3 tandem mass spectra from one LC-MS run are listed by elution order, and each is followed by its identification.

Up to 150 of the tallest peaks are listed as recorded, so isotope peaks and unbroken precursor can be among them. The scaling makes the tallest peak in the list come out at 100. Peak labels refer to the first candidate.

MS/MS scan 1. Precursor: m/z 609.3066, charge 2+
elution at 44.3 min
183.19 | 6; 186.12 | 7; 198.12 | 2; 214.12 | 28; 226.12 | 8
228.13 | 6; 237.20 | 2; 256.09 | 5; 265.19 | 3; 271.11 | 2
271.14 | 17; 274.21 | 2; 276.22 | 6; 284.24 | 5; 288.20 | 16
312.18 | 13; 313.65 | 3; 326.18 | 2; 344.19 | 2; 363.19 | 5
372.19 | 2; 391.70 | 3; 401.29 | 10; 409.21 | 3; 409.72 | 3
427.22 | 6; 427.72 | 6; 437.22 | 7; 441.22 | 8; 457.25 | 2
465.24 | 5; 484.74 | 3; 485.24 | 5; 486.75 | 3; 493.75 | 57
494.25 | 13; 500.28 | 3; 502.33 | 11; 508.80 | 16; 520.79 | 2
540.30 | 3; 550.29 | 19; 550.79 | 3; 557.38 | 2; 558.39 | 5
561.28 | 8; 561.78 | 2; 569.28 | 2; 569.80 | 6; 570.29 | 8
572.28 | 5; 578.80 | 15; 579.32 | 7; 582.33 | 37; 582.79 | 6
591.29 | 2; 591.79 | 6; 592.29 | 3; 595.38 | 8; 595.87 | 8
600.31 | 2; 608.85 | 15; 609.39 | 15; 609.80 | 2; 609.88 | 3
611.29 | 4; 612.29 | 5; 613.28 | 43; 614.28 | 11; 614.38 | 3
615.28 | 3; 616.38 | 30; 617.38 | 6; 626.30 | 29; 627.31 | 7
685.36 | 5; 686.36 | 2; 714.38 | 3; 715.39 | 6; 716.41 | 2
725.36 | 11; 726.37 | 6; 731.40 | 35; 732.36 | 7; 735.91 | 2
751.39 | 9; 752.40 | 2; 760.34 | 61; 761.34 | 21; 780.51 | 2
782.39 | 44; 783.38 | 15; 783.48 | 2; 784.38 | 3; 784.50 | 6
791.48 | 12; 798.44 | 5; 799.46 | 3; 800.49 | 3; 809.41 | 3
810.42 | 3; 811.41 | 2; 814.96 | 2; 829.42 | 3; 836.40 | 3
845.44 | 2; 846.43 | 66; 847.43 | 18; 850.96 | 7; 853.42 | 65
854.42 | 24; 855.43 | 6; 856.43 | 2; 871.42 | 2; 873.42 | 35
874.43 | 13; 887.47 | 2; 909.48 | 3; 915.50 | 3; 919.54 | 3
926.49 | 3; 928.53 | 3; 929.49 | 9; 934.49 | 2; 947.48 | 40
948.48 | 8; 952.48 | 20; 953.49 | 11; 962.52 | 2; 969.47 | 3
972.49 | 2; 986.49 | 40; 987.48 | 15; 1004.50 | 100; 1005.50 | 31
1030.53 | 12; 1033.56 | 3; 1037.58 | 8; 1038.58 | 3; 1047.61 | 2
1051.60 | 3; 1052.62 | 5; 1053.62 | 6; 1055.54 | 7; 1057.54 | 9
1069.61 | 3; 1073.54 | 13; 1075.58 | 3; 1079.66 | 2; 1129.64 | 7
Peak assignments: y2 at 288.20; y3 at 401.29; y4 at 502.33; y5 at 616.38; y6 at 731.40; y7 at 846.43; y8 at 947.48; y9 at 1004.50; b2 at 214.12; b3 at 271.14; b4 at 372.19; y6-NH3 at 714.38; y8-H2O(2+) at 465.24; y9-H2O at 986.49; y9-H2O(2+) at 493.75; y10-H2O(2+) at 550.29; a2 at 186.12; a4 at 344.19; precursor-H2O(2+) at 600.31; y9-H2O(2+) 13C at 494.25; y10-H2O(2+) 13C at 550.79; y5 13C at 617.38; y7 13C at 847.43; y8 13C at 948.48; y9-H2O 13C at 987.48; y9 13C at 1005.50
Peptide: [Carbamyl]-GLGTDDNTLIR
Match confidence: 99%
Calculated monoisotopic mass: 1216.6048 Da; Precursor error: -5.0 ppm; Precursor neutral mass: 1216.599 Da

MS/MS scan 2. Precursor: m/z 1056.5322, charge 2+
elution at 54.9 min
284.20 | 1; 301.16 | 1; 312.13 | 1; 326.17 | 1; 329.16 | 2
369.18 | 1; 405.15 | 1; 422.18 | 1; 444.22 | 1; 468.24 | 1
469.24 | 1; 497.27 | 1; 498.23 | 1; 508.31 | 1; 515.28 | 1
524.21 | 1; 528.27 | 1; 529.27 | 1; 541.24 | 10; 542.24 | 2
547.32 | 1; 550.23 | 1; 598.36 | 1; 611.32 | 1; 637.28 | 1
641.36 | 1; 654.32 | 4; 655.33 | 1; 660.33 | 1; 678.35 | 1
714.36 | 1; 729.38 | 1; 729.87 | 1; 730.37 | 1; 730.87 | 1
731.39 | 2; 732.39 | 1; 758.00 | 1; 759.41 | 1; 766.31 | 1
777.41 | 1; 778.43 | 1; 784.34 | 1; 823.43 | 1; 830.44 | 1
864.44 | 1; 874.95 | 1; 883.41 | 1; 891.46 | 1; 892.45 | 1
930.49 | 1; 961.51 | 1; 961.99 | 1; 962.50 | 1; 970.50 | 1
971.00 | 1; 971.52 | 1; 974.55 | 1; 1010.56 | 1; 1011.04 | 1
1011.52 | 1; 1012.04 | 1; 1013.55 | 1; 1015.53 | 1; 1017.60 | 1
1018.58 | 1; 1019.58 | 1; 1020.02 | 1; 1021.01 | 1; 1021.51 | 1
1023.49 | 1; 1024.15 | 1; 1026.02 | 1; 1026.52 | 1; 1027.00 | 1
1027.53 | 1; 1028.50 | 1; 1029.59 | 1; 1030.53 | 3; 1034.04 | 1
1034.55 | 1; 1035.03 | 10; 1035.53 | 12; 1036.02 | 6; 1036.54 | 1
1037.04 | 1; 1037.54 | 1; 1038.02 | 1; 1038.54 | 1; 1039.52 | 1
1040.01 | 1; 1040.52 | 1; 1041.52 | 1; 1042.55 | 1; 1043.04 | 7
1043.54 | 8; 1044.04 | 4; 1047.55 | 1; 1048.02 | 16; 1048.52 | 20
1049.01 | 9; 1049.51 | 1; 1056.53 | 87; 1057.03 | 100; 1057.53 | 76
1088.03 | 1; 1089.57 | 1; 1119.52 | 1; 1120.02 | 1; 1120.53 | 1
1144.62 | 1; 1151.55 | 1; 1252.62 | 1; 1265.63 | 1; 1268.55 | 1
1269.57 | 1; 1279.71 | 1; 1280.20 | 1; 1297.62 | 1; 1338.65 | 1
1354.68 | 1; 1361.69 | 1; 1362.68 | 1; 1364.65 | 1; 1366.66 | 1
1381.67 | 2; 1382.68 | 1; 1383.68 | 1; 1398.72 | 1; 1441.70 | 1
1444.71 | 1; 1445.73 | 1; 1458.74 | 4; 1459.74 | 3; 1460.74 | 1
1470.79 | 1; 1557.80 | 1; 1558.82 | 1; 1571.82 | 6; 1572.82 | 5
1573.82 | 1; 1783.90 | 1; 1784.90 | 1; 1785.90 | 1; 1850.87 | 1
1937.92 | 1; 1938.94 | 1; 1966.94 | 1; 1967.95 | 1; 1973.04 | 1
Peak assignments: y3 at 422.18; y6 at 731.39; y8 at 1023.49; y9 at 1151.55; y11 at 1361.69; y12 at 1458.74; y12(2+) at 729.87; y13 at 1571.82; y15 at 1783.90; y15(2+) at 892.45; y16(2+) at 970.50; b2 at 329.16; b4 at 541.24; b5 at 654.32; b8 at 961.51; b9 at 1089.57; b10 at 1252.62; b11 at 1381.67; b16 at 1937.92; y3-NH3 at 405.15; y6-NH3 at 714.36; y12-NH3 at 1441.70; y13-H2O(2+) at 777.41; y16-NH3(2+) at 961.99; b2-NH3 at 312.13; b4-NH3 at 524.21; b11-NH3 at 1364.65; a2 at 301.16; precursor-NH3(2+) at 1048.02; precursor(2+) at 1056.53; int(PDL) at 326.17; b4 13C at 542.24; b5 13C at 655.33; y12(2+) 13C at 730.37; y12(2+) 13C2 at 730.87; y6 13C at 732.39; y16-NH3(2+) 13C at 962.50; y16(2+) 13C at 971.00; precursor-NH3(2+) 13C at 1048.52; precursor-NH3(2+) 13C2 at 1049.01; precursor-NH3(2+) 13C3 at 1049.51; precursor(2+) 13C at 1057.03; precursor(2+) 13C2 at 1057.53; b11 13C at 1382.68; b11 13C2 at 1383.68; y12 13C at 1459.74; y12 13C2 at 1460.74; y13 13C at 1572.82; y13 13C2 at 1573.82; y15 13C at 1784.90; y15 13C2 at 1785.90; b16 13C at 1938.94
Peptide: [Carbamyl]-ERPDLPPIQYEPVLC[Carbamidomethyl]SR
Match confidence: 90%
Calculated monoisotopic mass: 2111.0470 Da; Precursor error: +1.4 ppm; Precursor neutral mass: 2111.050 Da

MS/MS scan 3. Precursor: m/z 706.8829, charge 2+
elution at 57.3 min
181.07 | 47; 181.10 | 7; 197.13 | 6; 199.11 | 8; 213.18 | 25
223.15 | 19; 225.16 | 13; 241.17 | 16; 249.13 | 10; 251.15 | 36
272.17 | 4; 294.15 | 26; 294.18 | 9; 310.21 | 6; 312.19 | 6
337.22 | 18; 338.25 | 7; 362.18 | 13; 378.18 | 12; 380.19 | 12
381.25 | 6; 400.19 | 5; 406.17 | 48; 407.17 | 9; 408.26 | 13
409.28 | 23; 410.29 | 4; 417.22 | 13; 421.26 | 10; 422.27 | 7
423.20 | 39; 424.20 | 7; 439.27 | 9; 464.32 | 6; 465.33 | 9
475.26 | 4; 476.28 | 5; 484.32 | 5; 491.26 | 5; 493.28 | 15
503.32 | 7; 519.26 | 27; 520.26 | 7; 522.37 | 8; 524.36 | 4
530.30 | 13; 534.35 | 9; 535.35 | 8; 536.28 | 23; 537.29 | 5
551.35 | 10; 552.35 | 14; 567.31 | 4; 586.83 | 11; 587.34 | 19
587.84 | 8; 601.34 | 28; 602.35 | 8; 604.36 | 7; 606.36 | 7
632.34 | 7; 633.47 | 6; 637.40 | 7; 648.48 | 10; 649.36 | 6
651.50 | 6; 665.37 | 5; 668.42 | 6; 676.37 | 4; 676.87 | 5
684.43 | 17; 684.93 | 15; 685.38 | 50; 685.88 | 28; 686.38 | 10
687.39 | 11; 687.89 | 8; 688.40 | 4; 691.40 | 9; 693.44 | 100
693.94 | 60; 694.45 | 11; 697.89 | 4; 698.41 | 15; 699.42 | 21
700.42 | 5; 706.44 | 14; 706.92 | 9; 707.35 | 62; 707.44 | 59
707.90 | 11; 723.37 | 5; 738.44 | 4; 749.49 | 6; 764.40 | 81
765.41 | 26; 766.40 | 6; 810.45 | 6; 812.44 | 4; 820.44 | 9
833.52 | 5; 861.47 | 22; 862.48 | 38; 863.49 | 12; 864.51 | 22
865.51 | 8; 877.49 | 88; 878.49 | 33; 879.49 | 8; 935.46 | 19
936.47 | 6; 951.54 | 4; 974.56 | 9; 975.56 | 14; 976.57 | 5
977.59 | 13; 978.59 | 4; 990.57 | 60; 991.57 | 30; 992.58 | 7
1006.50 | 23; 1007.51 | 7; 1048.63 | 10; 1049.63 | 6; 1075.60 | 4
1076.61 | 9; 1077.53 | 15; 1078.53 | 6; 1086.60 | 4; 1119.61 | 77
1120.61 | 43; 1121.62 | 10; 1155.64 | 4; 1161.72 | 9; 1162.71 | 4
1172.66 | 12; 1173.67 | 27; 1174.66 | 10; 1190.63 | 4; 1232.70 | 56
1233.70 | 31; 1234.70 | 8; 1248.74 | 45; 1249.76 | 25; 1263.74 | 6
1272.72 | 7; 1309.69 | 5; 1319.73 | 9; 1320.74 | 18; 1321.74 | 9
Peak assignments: y3 at 417.22; y4 at 530.30; y5 at 601.34; y6 at 764.40; y7 at 877.49; y8 at 990.57; y9 at 1119.61; y10 at 1232.70; b1 at 181.07; b2 at 294.15; b3 at 423.20; b4 at 536.28; b5 at 649.36; y3-NH3 at 400.19; b3 13C at 424.20; b4 13C at 537.29; y5 13C at 602.35; y6 13C at 765.41; y6 13C2 at 766.40; y7 13C at 878.49; y7 13C2 at 879.49; y8 13C at 991.57; y8 13C2 at 992.58; y9 13C at 1120.61; y9 13C2 at 1121.62; y10 13C at 1233.70; y10 13C2 at 1234.70
Peptide: [Carbamyl]-HLEIIYAINQR
Match confidence: 99%
Calculated monoisotopic mass: 1411.7572 Da; Precursor error: -4.2 ppm; Precursor neutral mass: 1411.751 Da

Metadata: Sample from Homo sapiens. Conditions of this sample: strain: BT-474; material: cultured breast cancer cells; extract: full proteome, hydrophilic strong anion exchange fractionation; fraction: 9. Peptides were produced with trypsin as the protease. Precursors were fragmented using HCD.